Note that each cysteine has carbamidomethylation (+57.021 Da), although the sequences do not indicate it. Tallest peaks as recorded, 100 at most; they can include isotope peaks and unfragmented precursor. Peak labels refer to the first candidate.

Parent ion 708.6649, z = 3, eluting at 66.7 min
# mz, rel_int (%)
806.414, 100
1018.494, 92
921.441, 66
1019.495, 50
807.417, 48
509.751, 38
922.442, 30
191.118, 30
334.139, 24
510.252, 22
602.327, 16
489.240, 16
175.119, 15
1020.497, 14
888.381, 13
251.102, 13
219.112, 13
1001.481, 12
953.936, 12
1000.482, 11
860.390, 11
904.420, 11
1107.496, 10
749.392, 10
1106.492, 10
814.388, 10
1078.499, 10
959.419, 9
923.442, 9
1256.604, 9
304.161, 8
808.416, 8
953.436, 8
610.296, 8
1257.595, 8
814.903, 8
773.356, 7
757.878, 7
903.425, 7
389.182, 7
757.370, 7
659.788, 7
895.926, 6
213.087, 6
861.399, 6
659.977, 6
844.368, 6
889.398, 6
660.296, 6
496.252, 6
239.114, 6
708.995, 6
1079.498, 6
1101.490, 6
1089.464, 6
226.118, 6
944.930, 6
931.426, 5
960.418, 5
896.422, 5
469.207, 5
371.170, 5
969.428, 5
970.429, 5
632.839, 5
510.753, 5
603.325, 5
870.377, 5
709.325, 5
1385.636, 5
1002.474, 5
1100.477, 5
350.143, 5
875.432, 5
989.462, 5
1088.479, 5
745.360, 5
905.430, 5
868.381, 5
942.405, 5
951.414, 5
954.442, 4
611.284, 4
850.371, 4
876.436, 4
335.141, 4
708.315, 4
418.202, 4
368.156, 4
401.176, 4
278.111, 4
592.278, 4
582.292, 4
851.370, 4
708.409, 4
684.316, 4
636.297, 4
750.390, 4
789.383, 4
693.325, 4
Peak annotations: y1 +R (175.119), y2 +E (304.161), y3 +N (418.202), y4 +A (489.240), y5 +L (602.327), y6 +F (749.392), y7 +G (806.414), y8 +N(+0.98) (921.441), y9 +P (1018.494), y9++ (509.751), y11 +TH (1256.604), y12 +E (1385.636), y12++ (693.325), y13++ +K (757.370), y14++ +N (814.388), y15++ +Y (895.926), y16++ +D (953.436), b2 +FA (219.112), b3 +D (334.139), b7 (868.381), b8 +T (969.428), b9 +H (1106.492), b11++ +PN(+0.98) (659.788), y3-NH3 (401.176), y7-NH3 (789.383), y8-H2O (903.425), y8-NH3 (904.420), y9-H2O (1000.482), y12-H2O++ (684.316), y16-NH3++ (944.930), b7-H2O (850.371), b8-H2O (951.414), b9-H2O (1088.479), b9-NH3 (1089.464), a2 (191.118), a9 (1078.499), int(PN(+0.98)) (213.087), int(TH) (239.114), int(YN) (278.111), int(HPN(+0.98)) (350.143), int(ETH) (368.156), int(KETH) (496.252), b3 isotope (335.141), y9++ isotope (510.252), y9++ 2nd isotope (510.753), y5 isotope (603.325), b11++ isotope (660.296), y6 isotope (750.390), y13++ isotope (757.878), y7 isotope (807.417), y7 2nd isotope (808.416), b7-H2O isotope (851.370), y15++ isotope (896.422), y8-NH3 isotope (905.430), y8 isotope (922.442), y8 2nd isotope (923.442), y16++ isotope (953.936), y16++ 2nd isotope (954.442), b8 isotope (970.429), y9-H2O isotope (1001.481), y9 isotope (1019.495), y9 2nd isotope (1020.497), a9 isotope (1079.498), b9 isotope (1107.496)
Possible peptides:
1. FADYNKETHPN(+0.98)GFLANER (prob. 99%)
Modifications: deamidation on N11; Calculated mass: 2122.9708 Da; Bond coverage: 16 of 17; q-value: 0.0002

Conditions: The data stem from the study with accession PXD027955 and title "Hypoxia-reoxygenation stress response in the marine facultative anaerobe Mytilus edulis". Species of origin: Mytilus edulis. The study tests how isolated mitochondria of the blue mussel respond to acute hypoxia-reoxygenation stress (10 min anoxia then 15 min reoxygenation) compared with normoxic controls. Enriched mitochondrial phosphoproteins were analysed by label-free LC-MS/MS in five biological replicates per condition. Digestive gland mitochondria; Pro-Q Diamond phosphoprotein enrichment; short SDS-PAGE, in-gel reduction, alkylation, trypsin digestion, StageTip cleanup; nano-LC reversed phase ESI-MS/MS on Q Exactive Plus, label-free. Conditions of this sample: material: digestive gland mitochondria; extract: phosphoprotein enrichment; treatment: hypoxia-reoxygenation (10 min anoxia, 15 min reoxygenation). The digesting enzyme was trypsin.